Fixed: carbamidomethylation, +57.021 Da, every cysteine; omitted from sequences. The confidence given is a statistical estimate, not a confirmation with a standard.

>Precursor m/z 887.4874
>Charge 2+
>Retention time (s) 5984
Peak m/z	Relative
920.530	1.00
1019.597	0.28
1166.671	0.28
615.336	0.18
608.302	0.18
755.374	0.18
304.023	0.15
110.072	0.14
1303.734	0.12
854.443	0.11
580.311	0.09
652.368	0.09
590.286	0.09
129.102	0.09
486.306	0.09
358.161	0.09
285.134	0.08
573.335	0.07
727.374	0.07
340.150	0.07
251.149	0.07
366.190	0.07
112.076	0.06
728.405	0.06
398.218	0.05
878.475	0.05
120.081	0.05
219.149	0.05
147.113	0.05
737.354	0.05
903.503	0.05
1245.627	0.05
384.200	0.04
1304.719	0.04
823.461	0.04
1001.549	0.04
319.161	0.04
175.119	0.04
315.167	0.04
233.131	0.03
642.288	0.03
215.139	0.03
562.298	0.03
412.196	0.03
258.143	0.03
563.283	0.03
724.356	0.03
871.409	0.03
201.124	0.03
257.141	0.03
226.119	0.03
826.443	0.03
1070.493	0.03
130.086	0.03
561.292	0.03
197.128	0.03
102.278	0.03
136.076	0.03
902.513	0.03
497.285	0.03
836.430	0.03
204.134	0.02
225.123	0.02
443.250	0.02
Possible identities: {"ELDIHFVPHLSPITR": 0.99}
Mods: none | Elemental formula: C82H128N22O22 | Mass error: +1.6 ppm | Intensity explained: 71% | Backbone bonds with an ion: 8 of 14 | Taxon: Helicobacter cinaedi | Precursor neutral mass: 1772.960 Da | Stretches of unproven order: E1-D3, P8-L10, P12-T14
Peak annotations: 110.072 (H immonium) | 120.081 (F immonium) | 175.119 (y1) | 197.128 (int(VP)) | 201.124 (int(LS)) | 215.139 (a2) | 225.123 (b2-H2O) | 251.149 (int(IH)) | 257.141 (int(HF-CO)) | 285.134 (int(HF)) | 340.150 (b3-H2O) | 358.161 (b3) | 398.218 (int(IHF)) | 486.306 (y4) | 497.285 (int(IHFV)) | 573.335 (y5) | 580.311 (a5) | 590.286 (b5-H2O) | 608.302 (b5) | 652.368 (y11²⁺) | 727.374 (a6) | 737.354 (b6-H2O) | 755.374 (b6) | 826.443 (a7) | 836.430 (b7-H2O) | 854.443 (b7) | 878.475 (prec-H2O²⁺) | 902.513 (y8-H2O) | 903.503 (y8-NH3) | 920.530 (y8) | 1019.597 (y9) | 1166.671 (y10) | 1303.734 (y11)

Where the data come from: In terms of species, the sample is from Helicobacter cinaedi CCUG 18818 = ATCC BAA-847. Recorded for this sample: strain: ATCC BAA-847. The protease here was trypsin. Note that the instrument was Q Exactive HF.